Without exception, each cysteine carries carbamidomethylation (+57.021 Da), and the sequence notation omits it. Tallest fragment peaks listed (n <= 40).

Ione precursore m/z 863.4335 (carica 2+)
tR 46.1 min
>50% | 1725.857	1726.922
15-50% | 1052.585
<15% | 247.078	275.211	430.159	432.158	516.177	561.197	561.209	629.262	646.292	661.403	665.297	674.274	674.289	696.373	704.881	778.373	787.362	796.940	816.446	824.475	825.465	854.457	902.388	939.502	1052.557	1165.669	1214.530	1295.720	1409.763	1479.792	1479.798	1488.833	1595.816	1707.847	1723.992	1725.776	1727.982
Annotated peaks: b2 = 247.08; y2 = 275.21; int(DANE) = 430.16; b4 = 432.16; b5 = 561.20; a6 = 646.29; y5 = 661.40; b6 = 674.29; y11-NH3²⁺ = 696.37; y11²⁺ = 704.88; b7 = 787.36; y6 = 824.48; b8 = 902.39; y7 = 939.50; y8 = 1052.59; y9 = 1165.67; y12 = 1479.79; parent = 1725.86
Sequences that fit:
1. MDANEILDYCLLKK: very strong, 99%
PTMs: only the fixed ones; Formula: C75H124N18O24S2; Monoisotopic mass: 1724.8477 Da; Matched intensity: 61%; Cleavages seen: 9 of 13; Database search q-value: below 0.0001; From protein: MmcQ/YjbR family DNA-binding protein (D1632_11620, A0A3M7L9Q9); Organism: Chryseobacterium nematophagum; Precursor neutral mass: 1724.852 Da; Residues whose order the peaks leave open: M1-D2, C10-L12

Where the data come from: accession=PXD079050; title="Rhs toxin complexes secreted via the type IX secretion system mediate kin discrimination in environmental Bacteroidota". organism=Chryseobacterium nematophagum. Recorded for this sample: material: culture supernatant (secreted proteins); time: overnight culture; extract: TCA precipitation. Protease for the digest: trypsin. Measured on timsTOF HT.